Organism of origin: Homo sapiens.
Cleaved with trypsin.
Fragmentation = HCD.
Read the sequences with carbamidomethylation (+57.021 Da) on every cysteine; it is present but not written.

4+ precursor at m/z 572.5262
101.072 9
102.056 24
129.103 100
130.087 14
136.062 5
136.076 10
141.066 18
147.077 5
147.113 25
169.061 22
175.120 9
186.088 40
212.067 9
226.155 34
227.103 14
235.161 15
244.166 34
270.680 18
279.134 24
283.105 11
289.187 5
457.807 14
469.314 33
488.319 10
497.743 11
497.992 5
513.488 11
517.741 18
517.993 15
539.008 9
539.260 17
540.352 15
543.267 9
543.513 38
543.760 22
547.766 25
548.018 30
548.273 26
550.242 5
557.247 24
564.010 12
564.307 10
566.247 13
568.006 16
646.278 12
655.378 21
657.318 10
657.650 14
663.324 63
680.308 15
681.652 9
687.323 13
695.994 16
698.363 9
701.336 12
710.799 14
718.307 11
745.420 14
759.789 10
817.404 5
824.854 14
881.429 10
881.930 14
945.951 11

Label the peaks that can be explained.
ion	m/z
y1-H2O	129.103
y17³⁺	663.324
b2	186.088
y1	147.113
imm. E	102.056
b2-NH3	169.061
y7	745.420
y15²⁺+i	881.930
y1-NH3	130.087
y18³⁺	701.336
y17⁴⁺	497.743
b3-NH3	283.105
y16²⁺	945.951
y15²⁺	881.429
y5	488.319
imm. Q	101.072
y14²⁺	817.404
y17⁴⁺+i	497.992
y3	289.187

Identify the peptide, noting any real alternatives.
ANNPEQNRLSECEEQAKAAK
ID confidence: firm